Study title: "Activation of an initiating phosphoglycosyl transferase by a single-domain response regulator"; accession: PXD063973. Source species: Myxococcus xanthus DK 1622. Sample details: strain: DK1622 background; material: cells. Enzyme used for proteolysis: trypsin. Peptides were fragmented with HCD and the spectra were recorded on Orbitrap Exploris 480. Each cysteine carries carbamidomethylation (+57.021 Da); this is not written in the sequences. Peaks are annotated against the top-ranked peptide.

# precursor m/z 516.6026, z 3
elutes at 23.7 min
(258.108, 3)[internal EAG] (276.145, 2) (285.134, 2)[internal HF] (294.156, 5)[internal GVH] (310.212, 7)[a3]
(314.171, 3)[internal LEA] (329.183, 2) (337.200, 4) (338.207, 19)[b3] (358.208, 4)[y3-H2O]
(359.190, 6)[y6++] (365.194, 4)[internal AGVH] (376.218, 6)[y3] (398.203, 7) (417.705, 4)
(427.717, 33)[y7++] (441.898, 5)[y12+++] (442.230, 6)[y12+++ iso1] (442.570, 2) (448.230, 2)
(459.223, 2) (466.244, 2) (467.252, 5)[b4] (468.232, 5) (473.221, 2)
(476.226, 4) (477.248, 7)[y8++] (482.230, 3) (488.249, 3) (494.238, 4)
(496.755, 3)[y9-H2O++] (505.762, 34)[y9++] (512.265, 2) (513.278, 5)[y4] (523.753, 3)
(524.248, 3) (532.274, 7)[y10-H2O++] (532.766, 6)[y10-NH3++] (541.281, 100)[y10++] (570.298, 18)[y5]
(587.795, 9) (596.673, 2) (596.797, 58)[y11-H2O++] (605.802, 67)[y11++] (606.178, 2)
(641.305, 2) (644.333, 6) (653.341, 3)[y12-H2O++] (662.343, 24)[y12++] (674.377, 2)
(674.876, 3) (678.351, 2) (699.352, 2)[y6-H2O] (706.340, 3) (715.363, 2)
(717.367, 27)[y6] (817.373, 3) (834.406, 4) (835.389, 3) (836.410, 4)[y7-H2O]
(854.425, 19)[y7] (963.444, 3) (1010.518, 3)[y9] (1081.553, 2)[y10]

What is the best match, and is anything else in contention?
1. [-17.0265]-QLLEAGVHFGHQTK (confidence 0.99)